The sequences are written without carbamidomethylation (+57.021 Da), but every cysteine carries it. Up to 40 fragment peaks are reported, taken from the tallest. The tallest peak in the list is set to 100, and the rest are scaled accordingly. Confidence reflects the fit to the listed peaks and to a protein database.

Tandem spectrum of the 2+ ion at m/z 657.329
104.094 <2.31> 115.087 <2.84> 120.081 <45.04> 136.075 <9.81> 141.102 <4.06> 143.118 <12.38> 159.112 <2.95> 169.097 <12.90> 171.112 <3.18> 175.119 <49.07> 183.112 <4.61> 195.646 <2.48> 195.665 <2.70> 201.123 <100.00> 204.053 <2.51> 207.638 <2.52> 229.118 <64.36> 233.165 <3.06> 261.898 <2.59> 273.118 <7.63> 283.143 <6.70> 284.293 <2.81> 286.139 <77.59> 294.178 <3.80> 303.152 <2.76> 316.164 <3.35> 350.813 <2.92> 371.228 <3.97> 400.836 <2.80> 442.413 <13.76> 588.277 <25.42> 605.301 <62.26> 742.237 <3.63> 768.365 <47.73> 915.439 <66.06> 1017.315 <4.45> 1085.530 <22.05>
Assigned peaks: y1 +R = 175.119; y5 = 605.301; y5++ = 303.152; y6 +Y = 768.365; y7 +F = 915.439; y9 +GL = 1085.530; b2 +DL = 229.118; b3 +G = 286.139; y2-NH3 = 273.118; y5-NH3 = 588.277; a2 = 201.123; internal PA-CO = 141.102; internal LG-CO = 143.118; internal PA = 169.097; internal LG = 171.112; internal PAF = 316.164; imm(F) = 120.081; imm(Y) = 136.075
Sequences that fit:
* DLGLFYPAFDR (prob. 0.99)
Chemical formula: C63H88N14O17
Monoisotopic mass: 1312.6452 Da
Explained intensity: 89%
Cleavages seen: 6 of 10
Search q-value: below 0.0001
From protein: Beta-galactosidase (HMPREF9195_01651, A0AA87TEP4)
Location: 603-613
Precursor neutral mass: 1312.643 Da
Order not shown by the fragments: D1-L2, P7-D10

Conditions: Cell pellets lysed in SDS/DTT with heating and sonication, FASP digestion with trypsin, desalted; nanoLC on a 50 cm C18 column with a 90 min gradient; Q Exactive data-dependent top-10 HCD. Conditions of this sample: material: cell pellet. Digest: trypsin. What were the spectra measured on? Q Exactive.